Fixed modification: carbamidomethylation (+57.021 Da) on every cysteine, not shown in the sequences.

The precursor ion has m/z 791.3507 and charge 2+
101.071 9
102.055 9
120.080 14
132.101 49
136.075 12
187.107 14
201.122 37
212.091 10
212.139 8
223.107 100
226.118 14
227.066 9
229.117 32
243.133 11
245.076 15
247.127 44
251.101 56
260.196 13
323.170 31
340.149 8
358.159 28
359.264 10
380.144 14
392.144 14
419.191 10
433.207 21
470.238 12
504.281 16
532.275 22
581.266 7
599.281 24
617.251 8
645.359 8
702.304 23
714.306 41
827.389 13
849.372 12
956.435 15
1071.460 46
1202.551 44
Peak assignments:
- 101.071: imm. Q
- 102.055: imm. E
- 120.080: imm. F
- 132.101: y1
- 136.075: imm. Y
- 223.107: a2
- 226.118: int(PQ)
- 227.066: int(ED-H2O)
- 229.117: y2-H2O
- 243.133: int(LE)
- 245.076: int(ED)
- 247.127: y2
- 251.101: b2
- 323.170: int(PPQ)
- 358.159: y3-H2O
- 380.144: b3
- 392.144: int(FED)
- 470.238: int(PPQF)
- 599.281: int(PPQFE)
- 617.251: int(PQFED)
- 702.304: b6
- 714.306: int(PPQFED)
- 849.372: b7
- 1202.551: y10
Putative peptide: SYEPPQFEDLEDL (0.99)
Monoisotopic mass: 1580.6882 Da
Precursor mass error: -0.9 ppm
Backbone bonds with an ion: 6 of 12
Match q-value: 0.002
Measured neutral mass: 1580.687 Da
Termini: one end was not made by the enzyme

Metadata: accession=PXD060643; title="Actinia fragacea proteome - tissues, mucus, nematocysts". This one is from Actinia fragacea. The digestion used trypsin. Tandem mass spectra were obtained on Q Exactive HF by means of HCD fragmentation.